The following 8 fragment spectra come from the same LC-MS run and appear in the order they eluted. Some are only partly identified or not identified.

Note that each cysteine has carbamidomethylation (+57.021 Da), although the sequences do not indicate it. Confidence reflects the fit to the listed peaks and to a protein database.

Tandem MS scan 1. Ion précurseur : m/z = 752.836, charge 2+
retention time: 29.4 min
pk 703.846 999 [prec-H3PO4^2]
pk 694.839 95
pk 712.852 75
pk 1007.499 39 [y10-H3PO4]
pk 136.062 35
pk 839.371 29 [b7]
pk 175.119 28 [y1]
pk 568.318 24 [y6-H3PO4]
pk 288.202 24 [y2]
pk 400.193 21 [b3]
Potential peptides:
#1 (ac)-SNRPNNNPGGS(ph)LR [strong]
Modifications: acetylation on the N-terminus and phosphorylation on S11; Chemical formula: C56H94N23O24P; Calculated mass: 1503.6580 Da

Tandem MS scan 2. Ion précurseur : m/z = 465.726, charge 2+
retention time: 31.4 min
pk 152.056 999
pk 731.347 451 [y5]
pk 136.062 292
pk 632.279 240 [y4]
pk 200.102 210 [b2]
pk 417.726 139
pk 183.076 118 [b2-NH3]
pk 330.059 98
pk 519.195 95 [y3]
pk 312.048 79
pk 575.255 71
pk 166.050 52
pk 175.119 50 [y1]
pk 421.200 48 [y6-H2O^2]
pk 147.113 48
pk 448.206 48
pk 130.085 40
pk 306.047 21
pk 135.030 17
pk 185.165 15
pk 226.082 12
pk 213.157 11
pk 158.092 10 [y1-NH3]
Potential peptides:
#1 AQVIY(ph)TR [strong]
Modifications: phosphorylation on Y5; Chemical formula: C38H64N11O14P; Calculated mass: 929.4372 Da

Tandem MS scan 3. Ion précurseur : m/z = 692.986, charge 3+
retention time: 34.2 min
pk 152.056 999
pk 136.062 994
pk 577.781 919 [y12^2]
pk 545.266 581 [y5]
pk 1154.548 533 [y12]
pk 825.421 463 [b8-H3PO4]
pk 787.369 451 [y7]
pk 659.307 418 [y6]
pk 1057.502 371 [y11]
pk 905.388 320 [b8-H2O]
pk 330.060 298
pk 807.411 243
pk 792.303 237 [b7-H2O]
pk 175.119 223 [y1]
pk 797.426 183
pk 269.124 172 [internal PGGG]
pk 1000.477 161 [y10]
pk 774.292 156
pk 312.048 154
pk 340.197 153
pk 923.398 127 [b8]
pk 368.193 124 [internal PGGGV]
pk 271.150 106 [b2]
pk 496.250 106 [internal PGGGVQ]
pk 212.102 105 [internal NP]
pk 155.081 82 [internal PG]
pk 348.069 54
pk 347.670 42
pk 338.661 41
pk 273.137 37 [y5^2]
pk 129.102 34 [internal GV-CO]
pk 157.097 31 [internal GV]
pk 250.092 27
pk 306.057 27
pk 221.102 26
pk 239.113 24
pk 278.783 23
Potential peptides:
#1 RNPS(ph)SSTLPGGGVQNPSADR [very weak]
#2 RNPSS(ph)STLPGGGVQNPSADR [very weak]
#3 RNPSSS(ph)TLPGGGVQNPSADR [very weak]
The peaks do not settle the modification site.

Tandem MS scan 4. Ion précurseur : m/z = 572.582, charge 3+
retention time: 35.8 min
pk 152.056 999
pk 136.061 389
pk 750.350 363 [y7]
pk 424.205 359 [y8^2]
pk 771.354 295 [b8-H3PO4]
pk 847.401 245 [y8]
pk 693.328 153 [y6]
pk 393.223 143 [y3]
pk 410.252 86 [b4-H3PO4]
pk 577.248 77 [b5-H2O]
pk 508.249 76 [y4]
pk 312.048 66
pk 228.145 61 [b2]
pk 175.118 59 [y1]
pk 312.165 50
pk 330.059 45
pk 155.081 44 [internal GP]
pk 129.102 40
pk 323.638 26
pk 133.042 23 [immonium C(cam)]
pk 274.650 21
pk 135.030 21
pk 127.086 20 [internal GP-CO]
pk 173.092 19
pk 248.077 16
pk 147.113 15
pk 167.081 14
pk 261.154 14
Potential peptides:
#1 RAS(ph)LSCGGPGGQDFAR [strong]
#2 RASLS(ph)CGGPGGQDFAR [very weak]
The peaks do not settle the modification site.
Modifications: phosphorylation on S3; Chemical formula: C66H107N24O26PS; Calculated mass: 1714.7247 Da

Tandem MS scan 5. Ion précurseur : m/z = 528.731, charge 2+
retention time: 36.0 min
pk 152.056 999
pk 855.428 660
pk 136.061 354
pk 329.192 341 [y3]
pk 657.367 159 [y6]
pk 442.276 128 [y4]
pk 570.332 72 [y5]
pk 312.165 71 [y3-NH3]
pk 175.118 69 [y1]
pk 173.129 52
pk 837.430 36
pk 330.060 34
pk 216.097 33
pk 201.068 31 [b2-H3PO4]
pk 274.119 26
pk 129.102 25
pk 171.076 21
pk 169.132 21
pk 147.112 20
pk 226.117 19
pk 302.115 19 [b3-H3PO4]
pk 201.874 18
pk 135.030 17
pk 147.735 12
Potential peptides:
#1 MS(ph)TSQIPGR [strong]
Modifications: phosphorylation on S2; Chemical formula: C39H70N13O17PS; Calculated mass: 1055.4471 Da

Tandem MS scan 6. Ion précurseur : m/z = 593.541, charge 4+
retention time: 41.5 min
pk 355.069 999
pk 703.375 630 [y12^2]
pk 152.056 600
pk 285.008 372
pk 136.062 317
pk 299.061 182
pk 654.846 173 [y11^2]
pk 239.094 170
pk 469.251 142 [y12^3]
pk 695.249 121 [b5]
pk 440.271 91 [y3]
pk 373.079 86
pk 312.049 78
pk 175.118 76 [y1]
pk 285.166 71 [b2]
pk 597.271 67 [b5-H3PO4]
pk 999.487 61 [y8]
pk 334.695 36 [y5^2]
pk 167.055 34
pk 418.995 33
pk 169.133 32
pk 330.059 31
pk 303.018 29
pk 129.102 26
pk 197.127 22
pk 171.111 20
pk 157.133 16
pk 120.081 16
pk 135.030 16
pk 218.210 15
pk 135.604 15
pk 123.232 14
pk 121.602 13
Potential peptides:
#1 RQS(ph)ENISAPPVLSEDIDKHR [strong]
Modifications: phosphorylation on S3; Chemical formula: C96H160N31O37P; Calculated mass: 2370.1329 Da

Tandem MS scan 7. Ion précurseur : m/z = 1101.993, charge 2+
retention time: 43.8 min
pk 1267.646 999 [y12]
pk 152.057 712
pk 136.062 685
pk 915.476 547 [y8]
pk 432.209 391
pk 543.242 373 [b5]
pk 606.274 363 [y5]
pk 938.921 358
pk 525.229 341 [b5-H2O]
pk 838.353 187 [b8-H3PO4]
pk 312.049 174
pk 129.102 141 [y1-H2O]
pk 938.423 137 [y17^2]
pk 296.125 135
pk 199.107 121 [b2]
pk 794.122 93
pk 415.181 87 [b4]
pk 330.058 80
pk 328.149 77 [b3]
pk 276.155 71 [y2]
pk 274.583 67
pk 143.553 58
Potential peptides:
#1 TPESQPDT(ph)PPGTPLVSQDEK [strong]
Modifications: phosphorylation on T8; Chemical formula: C90H144N23O39P; Calculated mass: 2201.9729 Da

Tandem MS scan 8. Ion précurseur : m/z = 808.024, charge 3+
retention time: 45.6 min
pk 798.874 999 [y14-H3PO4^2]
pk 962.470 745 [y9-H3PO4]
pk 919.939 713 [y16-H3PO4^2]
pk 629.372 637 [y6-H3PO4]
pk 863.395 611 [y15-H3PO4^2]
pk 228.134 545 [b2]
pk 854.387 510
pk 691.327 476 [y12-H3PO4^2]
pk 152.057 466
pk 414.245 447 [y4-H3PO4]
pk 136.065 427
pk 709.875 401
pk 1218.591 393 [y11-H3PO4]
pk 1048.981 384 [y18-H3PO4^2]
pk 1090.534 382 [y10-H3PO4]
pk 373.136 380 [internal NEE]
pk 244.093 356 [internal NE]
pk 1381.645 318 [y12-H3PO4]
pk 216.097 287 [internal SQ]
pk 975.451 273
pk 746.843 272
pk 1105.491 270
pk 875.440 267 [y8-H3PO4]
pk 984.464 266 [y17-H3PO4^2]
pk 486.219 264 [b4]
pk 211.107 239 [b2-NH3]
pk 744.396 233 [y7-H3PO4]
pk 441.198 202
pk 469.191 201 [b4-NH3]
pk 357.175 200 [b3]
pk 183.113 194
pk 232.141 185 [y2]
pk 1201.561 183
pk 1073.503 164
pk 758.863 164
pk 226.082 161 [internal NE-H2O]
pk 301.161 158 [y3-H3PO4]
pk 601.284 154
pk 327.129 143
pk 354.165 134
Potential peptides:
#1 INEELESQYQQSMDSKLS(ph)GR [very strong]
Modifications: phosphorylation on S18; Chemical formula: C96H157N28O41PS; Calculated mass: 2421.0519 Da

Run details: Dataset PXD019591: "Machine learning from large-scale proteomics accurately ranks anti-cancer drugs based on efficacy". Species sampled: Homo sapiens. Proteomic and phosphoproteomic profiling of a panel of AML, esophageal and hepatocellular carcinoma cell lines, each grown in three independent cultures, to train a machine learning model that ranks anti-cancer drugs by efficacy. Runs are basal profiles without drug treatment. Recorded for this sample: material: cancer cell line. The peptides come from proteins digested with trypsin. The instrument was Q Exactive Plus.